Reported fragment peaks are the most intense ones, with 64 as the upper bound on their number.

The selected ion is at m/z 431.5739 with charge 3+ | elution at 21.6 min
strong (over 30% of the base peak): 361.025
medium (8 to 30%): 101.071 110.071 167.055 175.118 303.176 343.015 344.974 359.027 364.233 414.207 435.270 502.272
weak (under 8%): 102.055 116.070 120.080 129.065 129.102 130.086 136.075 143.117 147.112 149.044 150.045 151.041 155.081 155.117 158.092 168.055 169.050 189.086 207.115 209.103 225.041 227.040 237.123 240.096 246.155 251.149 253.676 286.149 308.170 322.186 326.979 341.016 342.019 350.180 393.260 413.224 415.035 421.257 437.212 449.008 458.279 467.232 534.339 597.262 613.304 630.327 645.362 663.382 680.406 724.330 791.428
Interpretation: IIHAVEQAQGAR
Assignment confidence: 99%
Mods: none | Calculated mass: 1291.6997 Da | Precursor mass error: +0.1 ppm | Residues whose order the peaks leave open: I1-H3, A8-Q9
Annotated peaks:
mz,ion
303.176,y3
502.272,y5
175.118,y1
435.270,b4
101.071,Imm-Q
414.207,y4-NH3
364.233,b3
110.071,Imm-H
534.339,b5
663.382,b6
158.092,y1-NH3
102.055,Imm-E
413.224,y4-H2O
613.304,y6-NH3
630.327,y6
322.186,int. IHA
286.149,y3-NH3
308.170,int. HAV
437.212,int. HAVE
246.155,y2
645.362,b6-H2O
421.257,int. IHAV

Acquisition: Proteins were proteolysed with trypsin. Mass spectrometer used: Q Exactive HF-X.